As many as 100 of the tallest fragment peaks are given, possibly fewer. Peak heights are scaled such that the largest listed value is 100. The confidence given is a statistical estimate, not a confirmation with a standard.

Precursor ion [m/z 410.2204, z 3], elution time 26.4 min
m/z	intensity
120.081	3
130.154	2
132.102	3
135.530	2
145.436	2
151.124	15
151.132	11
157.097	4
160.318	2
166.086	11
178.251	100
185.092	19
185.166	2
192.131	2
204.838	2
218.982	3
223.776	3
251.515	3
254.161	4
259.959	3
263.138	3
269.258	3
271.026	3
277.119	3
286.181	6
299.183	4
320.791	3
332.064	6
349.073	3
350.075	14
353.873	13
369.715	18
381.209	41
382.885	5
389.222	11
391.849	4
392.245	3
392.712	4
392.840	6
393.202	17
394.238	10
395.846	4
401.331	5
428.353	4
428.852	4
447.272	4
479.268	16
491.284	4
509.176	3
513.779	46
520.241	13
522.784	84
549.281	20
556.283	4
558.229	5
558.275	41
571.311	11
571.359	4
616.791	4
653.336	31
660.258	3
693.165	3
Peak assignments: y9^2 (522.784), y9-18^2 (513.779), y10^3 (381.209), b10^2 (549.281), b2 (185.092), y8^2 (479.268), y10^2 (571.311), a2 (157.097), y8-64^2 (447.272), y1 (132.102)
Candidate peptides: {"SPSPRM(ox)PRATL": "secure"}
Chemical formula: C51H89N17O16S
Calculated monoisotopic mass: 1227.6394 Da
Error: -0.0 ppm
Intensity explained: 36%
Protein match: TOM1-like protein 1 (TOM1L1, O75674)
Location: 321-331
Precursor neutral mass: 1227.639 Da

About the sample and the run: organism=Homo sapiens. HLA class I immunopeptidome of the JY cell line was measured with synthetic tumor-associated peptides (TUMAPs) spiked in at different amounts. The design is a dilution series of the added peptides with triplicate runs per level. Keep in mind that nobody digested this sample with a protease before measuring it. These are CID spectra.